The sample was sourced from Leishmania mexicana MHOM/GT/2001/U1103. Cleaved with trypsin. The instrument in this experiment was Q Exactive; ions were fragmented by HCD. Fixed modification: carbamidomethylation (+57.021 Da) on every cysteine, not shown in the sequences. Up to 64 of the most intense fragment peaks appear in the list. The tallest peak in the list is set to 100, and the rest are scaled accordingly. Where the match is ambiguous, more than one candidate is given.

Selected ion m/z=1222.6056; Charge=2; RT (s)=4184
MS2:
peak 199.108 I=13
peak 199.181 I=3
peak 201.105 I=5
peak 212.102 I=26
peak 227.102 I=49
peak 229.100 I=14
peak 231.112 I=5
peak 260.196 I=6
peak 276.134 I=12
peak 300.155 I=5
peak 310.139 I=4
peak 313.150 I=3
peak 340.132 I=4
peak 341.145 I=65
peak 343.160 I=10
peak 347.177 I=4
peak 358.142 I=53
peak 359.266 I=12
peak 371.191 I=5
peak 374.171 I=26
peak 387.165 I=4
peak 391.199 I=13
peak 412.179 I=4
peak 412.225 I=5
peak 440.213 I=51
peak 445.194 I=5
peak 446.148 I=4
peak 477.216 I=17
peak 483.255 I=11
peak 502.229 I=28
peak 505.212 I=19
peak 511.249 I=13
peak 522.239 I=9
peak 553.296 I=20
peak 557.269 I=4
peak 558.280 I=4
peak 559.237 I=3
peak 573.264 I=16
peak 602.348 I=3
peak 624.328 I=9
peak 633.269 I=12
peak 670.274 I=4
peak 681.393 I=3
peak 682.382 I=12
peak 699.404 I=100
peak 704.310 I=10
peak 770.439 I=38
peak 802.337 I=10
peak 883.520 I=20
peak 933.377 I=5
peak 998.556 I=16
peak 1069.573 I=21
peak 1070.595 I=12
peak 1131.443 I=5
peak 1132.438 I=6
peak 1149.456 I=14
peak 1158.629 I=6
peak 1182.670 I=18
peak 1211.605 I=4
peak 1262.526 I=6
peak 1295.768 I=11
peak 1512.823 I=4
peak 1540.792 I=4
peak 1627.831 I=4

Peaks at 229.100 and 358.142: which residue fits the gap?
Subtraction gives 129.042, which matches the residue mass of glutamate (E) (129.043).

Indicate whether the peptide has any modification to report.
No, nothing to report.

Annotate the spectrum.
699.40  y6
341.15  internal-PNE
358.14  b3
440.21  internal-PNEV
227.10  internal-PE
770.44  y7
502.23  internal-PEFQ
374.17  internal-PEF
212.10  internal-PN
1069.57  y10
553.30  internal-PNEVI
883.52  y8
505.21  b4
1182.67  y11
477.22  a4
573.26  internal-PEFQA
998.56  y9
229.10  b2
1149.46  b10
199.11  internal-PE-CO
359.27  y3
276.13  internal-FQ
633.27  b5
682.38  y6-NH3
1295.77  y12
343.16  internal-NEV
704.31  b6
260.20  y2
1132.44  b10-NH3
1262.53  b11
1131.44  b10-H2O
300.16  internal-IAD
371.19  internal-ADIA
933.38  b8
445.19  internal-DSEI
201.11  a2
446.15  internal-NDSE
340.13  b3-H2O
412.18  internal-APNE
602.35  y5
681.39  y6-H2O

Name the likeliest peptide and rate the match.
MPEFQANDSEIIADIAPNEVIK [99%]

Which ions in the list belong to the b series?
b2, b3, b4, b5, b6, b8, b10 and b11.